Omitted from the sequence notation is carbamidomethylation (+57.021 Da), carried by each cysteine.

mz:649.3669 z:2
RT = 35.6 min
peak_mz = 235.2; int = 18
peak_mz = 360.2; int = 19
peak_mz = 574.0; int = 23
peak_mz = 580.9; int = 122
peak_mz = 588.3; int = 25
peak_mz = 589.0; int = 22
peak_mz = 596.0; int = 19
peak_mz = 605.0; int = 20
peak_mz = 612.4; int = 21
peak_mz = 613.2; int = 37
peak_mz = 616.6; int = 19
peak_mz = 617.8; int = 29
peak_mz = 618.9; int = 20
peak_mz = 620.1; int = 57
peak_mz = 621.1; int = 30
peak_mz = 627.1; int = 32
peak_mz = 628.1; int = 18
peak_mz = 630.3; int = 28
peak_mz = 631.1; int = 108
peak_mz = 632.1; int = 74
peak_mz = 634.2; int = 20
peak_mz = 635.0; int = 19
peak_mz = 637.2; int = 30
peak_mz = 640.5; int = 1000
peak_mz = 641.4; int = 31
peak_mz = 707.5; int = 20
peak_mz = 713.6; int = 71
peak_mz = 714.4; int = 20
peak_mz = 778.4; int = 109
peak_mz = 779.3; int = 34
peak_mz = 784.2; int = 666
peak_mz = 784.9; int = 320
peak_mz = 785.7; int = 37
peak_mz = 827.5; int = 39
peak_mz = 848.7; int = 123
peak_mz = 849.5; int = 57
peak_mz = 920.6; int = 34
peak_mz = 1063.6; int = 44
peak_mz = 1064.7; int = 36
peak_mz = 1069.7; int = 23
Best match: HPE[Methyl]YAVSVLLR (confidence 40%) / another sequence or form (confidence 60%)
Precursor neutral mass: 1296.719 Da
Peak assignments: {"920.6": "y8", "1063.6": "y9 +E[Methyl]", "580.9": "y10++ +P", "235.2": "b2 +HP", "612.4": "b5 +E[Methyl]YA", "640.5": "prec-H2O++", "1064.7": "y9 13C"}

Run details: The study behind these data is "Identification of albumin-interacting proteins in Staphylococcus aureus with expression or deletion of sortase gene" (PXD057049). The material is from Staphylococcus aureus. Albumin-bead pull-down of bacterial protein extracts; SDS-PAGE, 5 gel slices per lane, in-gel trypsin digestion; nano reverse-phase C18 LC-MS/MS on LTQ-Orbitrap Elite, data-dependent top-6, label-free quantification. Recorded for this sample: genotype: wild type; treatment: albumin bait; extract: albumin pull-down. Protease for the digest: trypsin. The instrument was LTQ Orbitrap Elite, and the fragmentation method was CID. Fragment tolerance: 0.5 m/z.